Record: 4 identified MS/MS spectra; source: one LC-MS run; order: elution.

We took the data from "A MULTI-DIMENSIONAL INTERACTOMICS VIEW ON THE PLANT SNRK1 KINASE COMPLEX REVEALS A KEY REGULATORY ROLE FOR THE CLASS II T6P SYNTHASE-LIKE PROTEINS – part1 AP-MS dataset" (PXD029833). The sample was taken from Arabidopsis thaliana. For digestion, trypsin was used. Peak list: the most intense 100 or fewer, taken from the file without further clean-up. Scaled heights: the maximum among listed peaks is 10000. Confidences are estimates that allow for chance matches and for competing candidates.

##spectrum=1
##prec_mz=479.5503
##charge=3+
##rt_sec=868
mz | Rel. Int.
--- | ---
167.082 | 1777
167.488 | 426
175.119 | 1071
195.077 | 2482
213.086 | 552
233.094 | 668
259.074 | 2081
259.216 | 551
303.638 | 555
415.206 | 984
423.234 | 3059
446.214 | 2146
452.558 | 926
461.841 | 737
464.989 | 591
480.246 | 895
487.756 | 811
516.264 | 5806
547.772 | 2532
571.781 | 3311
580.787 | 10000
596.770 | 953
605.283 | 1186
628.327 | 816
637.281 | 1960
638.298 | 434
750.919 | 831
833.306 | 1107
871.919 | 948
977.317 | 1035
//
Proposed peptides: {"EM[Oxidation]EGESLEANRR": "90%"}
Formula: C55H93N19O24S
Monoisotopic mass: 1435.6362 Da
Backbone bonds with an ion: 5 of 11
Explained peaks: 175.119 y1 | 213.086 b2-CH4SO | 259.074 b2-H2O | 423.234 y7²⁺ | 487.756 y8²⁺ | 516.264 y9²⁺ | 571.781 y10-H2O²⁺ | 580.787 y10²⁺

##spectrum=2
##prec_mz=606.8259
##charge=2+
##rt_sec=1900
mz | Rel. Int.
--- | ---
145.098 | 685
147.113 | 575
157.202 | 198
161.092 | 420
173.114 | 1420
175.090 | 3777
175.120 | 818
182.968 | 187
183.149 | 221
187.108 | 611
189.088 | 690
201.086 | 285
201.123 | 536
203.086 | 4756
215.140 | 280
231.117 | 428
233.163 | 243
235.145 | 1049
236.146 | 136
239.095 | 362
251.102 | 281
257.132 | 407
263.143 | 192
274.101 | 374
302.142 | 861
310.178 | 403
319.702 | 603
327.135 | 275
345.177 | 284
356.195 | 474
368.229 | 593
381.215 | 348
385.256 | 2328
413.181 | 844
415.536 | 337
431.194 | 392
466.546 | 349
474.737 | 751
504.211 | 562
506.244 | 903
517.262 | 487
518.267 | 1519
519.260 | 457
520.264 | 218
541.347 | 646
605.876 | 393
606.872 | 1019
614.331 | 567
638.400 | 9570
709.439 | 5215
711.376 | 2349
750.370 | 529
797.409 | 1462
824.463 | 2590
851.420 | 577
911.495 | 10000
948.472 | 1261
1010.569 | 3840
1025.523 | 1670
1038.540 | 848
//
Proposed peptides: {"AMVSDAPGVPLR": "99%"}
Formula: C52H89N15O16S
Monoisotopic mass: 1211.6332 Da
Backbone bonds with an ion: 8 of 11
Explained peaks: 175.090 a2 | 175.120 y1 | 187.108 int VS | 203.086 b2 | 231.117 int MV | 319.702 y6²⁺ | 368.229 y3-NH3 | 385.256 y3 | 504.211 b5 | 541.347 y5 | 638.400 y6 | 709.439 y7 | 824.463 y8 | 911.495 y9 | 1010.569 y10 | 1038.540 b11

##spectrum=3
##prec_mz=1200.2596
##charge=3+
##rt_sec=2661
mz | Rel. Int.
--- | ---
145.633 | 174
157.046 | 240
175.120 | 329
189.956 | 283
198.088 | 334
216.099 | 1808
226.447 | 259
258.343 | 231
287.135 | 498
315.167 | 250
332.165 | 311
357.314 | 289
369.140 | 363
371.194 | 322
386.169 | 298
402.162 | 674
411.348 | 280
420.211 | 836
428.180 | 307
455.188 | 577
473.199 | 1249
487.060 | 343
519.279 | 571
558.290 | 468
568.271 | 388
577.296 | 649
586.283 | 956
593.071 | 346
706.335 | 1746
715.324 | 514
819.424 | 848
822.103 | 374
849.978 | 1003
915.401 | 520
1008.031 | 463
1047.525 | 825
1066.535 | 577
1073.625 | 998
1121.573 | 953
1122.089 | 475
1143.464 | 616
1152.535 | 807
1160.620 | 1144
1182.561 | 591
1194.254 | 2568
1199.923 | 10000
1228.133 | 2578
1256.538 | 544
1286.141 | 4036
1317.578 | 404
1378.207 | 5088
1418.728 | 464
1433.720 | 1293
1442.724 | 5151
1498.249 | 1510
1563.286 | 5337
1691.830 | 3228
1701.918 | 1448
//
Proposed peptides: {"SQADALEEALDVDDLEADRKPEDLQLSIVSGEK": "90%"}
Formula: C151H248N40O61
Monoisotopic mass: 3597.7534 Da
Backbone bonds with an ion: 14 of 32
Explained peaks: 198.088 b2-H2O | 216.099 b2 | 287.135 b3 | 315.167 y3-H2O | 371.194 int ADAL | 386.169 int QADA | 402.162 b4 | 420.211 y4 | 455.188 b5-H2O | 473.199 b5 | 519.279 y5 | 558.290 a6 | 568.271 b6-H2O | 586.283 b6 | 715.324 b7 | 849.978 y15²⁺ | 915.401 b9 | 1073.625 y10 | 1121.573 y20²⁺ | 1194.254 p-H2O³⁺ | 1286.141 y23²⁺ | 1378.207 y25²⁺ | 1433.720 y26-H2O²⁺ | 1442.724 y26²⁺ | 1498.249 y27-H2O²⁺

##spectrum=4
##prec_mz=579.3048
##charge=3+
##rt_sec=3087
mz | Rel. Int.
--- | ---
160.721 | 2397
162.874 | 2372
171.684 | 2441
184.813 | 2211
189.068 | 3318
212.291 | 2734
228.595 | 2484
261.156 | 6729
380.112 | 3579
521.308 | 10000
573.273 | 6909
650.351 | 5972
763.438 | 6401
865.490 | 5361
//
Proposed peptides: {"MGLEAAVEATLEFLNK": "90%"}
Formula: C77H126N18O25S
Monoisotopic mass: 1734.8862 Da
Backbone bonds with an ion: 6 of 15
Explained peaks: 189.068 b2 | 261.156 y2 | 521.308 y4 | 573.273 b6 | 650.351 y5 | 763.438 y6